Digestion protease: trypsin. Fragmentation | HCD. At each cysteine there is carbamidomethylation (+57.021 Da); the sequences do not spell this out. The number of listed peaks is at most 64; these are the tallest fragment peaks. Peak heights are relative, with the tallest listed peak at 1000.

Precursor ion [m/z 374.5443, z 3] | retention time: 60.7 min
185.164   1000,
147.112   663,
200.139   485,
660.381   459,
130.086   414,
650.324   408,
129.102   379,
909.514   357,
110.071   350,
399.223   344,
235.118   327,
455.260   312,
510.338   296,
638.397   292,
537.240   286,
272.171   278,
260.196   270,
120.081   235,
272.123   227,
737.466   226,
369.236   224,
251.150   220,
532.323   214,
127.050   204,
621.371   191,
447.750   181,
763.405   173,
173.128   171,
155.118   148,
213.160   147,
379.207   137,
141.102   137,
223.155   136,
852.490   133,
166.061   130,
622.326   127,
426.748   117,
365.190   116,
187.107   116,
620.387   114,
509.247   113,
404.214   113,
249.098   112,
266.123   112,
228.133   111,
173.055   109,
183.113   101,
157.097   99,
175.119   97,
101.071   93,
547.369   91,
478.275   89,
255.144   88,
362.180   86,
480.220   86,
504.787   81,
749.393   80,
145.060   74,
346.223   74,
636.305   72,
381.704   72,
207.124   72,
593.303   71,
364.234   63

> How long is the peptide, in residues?
The peptide is 9 residues long.

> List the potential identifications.
NIPHQFLPR - 99%

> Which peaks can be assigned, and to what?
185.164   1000 ?,
147.112   663 ?,
200.139   485 a2,
660.381   459 y5,
130.086   414 ?,
650.324   408 ?,
129.102   379 ?,
909.514   357 ?,
110.071   350 H immonium,
399.223   344 y6++,
235.118   327 ?,
455.260   312 ?,
510.338   296 ?,
638.397   292 ?,
537.240   286 ?,
272.171   278 y2,
260.196   270 ?,
120.081   235 F immonium,
272.123   227 ?,
737.466   226 ?,
369.236   224 ?,
251.150   220 ?,
532.323   214 y4,
127.050   204 ?,
621.371   191 ?,
447.750   181 y7++,
763.405   173 ?,
173.128   171 ?,
155.118   148 ?,
213.160   147 ?,
379.207   137 ?,
141.102   137 ?,
223.155   136 ?,
852.490   133 ?,
166.061   130 ?,
622.326   127 ?,
426.748   117 ?,
365.190   116 ?,
187.107   116 ?,
620.387   114 ?,
509.247   113 ?,
404.214   113 ?,
249.098   112 ?,
266.123   112 ?,
228.133   111 b2,
173.055   109 ?,
183.113   101 ?,
157.097   99 ?,
175.119   97 y1,
101.071   93 Q immonium,
547.369   91 ?,
478.275   89 ?,
255.144   88 y2-NH3,
362.180   86 ?,
480.220   86 ?,
504.787   81 ?,
749.393   80 ?,
145.060   74 ?,
346.223   74 ?,
636.305   72 ?,
381.704   72 ?,
207.124   72 ?,
593.303   71 ?,
364.234   63 ?

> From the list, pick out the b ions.
b2.